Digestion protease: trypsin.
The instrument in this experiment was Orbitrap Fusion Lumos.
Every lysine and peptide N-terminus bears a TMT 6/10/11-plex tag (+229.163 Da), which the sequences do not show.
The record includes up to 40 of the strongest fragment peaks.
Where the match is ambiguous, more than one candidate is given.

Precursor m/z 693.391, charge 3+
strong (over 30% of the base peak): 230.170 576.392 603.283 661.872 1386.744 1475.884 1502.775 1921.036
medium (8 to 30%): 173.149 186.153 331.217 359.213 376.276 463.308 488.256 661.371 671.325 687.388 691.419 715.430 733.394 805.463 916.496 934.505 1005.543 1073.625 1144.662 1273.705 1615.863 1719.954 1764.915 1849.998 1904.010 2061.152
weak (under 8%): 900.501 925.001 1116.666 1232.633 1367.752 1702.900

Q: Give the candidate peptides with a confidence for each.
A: EEDLKAENDLSK (confident)

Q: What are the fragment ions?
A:
  376.28 y1
  463.31 y2
  576.39 y3
  691.42 y4
  805.46 y5
  934.51 y6
  1005.54 y7
  1475.88 y9
  1719.95 y11
  359.21 b1
  488.26 b2
  603.28 b3
  1073.63 b5
  1144.66 b6
  1273.71 b7
  1502.78 b9
  1615.86 b10
  1702.90 b11
  916.50 y6-H2O
  331.22 a1
  1116.67 a6
  687.39 p-H2O+++
  230.17 cleaved tag